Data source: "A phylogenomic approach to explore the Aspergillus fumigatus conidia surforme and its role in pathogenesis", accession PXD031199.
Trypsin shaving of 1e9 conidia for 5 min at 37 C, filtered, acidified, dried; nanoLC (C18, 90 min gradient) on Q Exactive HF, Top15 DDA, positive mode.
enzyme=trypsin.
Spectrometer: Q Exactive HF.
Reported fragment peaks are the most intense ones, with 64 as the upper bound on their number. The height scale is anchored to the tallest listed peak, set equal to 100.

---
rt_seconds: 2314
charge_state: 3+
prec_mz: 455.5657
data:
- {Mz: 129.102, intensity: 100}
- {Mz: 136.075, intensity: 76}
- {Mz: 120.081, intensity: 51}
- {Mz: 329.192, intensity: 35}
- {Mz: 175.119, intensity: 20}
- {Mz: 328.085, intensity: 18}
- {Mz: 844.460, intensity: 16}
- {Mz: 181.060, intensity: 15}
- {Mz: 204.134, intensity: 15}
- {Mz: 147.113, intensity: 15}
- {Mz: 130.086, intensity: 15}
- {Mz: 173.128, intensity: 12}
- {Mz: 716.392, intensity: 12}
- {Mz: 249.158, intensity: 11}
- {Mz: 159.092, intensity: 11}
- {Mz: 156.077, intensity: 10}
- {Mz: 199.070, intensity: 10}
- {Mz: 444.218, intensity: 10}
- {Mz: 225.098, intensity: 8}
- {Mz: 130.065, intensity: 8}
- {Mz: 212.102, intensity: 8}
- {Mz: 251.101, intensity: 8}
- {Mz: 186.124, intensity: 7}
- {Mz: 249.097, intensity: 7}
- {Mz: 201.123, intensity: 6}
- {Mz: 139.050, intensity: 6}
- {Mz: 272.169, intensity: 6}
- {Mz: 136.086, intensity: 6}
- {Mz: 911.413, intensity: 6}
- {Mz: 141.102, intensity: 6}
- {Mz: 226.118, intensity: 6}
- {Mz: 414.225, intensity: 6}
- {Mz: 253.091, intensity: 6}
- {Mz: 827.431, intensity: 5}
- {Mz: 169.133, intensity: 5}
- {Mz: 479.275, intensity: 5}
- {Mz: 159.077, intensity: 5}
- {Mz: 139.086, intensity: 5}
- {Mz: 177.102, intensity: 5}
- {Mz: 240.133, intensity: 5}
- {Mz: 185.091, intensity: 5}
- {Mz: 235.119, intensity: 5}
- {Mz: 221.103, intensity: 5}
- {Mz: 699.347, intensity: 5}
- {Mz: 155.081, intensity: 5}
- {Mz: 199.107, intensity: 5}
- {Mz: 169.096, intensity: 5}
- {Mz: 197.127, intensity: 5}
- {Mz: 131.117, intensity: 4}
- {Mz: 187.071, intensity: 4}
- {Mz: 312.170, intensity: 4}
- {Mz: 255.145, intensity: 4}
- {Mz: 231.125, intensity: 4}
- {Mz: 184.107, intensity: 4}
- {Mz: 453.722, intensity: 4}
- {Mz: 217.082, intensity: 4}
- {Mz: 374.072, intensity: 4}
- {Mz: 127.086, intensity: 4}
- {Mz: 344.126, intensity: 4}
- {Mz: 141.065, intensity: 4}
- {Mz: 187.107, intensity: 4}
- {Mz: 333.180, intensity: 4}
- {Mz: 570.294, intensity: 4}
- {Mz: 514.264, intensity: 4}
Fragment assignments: 129.10 (y1-H2O), 130.09 (y1-NH3), 136.08 (imm Y), 147.11 (y1), 186.12 (y2-H2O), 187.11 (y2-NH3), 204.13 (y2), 217.08 (a2), 333.18 (y3), 414.23 (y7-NH3++), 479.28 (y8++), 827.43 (y7-NH3), 844.46 (y7)
Possible identities: {"EDYIQLRNEGK": 0.99}
Modifications: none
Calculated monoisotopic mass: 1363.6732 Da
Share of listed intensity explained: 39%
Backbone bonds with an ion: 5 of 10
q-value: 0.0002
Order taken from the database: E1-Y3, Q5-N8